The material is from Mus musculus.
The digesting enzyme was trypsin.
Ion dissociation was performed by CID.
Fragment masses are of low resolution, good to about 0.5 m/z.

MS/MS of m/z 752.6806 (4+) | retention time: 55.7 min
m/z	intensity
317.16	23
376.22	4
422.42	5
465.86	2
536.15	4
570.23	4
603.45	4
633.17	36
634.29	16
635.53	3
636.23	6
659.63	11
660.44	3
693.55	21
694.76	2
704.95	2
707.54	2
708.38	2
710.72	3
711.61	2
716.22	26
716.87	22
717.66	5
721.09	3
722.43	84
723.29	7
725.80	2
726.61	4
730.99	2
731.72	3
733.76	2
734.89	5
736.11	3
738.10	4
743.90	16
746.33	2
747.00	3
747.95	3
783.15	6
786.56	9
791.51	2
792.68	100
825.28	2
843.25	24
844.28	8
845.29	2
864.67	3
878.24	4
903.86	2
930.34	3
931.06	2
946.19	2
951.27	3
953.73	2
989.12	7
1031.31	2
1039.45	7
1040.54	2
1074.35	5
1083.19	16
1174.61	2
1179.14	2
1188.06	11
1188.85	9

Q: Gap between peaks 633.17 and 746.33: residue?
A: The gap comes to 113.16. The residue that fits is leucine or isoleucine (L/I), residue mass 113.08.

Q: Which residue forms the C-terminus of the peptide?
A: Lysine (K)

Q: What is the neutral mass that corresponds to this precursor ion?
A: Taking the proton mass 1.00728 off the m/z and then multiplying by 4 gives 3006.693 Da.

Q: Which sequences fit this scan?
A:
1. (+229.16)-MERPGPGIK(+229.16)PGEVVATSPLPC(+57.02)K(+229.16) (confidence 0.99)

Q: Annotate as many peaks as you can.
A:
317.16 y3++
376.22 y1
536.15 y2
633.17 y3
634.29 y3 iso1
659.63 b15+++
693.55 b16+++
722.43 b17+++
743.90 y12++
746.33 y4
792.68 y13++ or b19+++
843.25 y5
844.28 y5 iso1
930.34 y6
989.12 b15++
1031.31 y7
1083.19 b17++
1188.06 b19++

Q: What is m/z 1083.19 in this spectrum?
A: The identity of the m/z 1083.19 peak is b17++: the first 17 residues (MERPGPGIKPGEVVATS), charge 2+.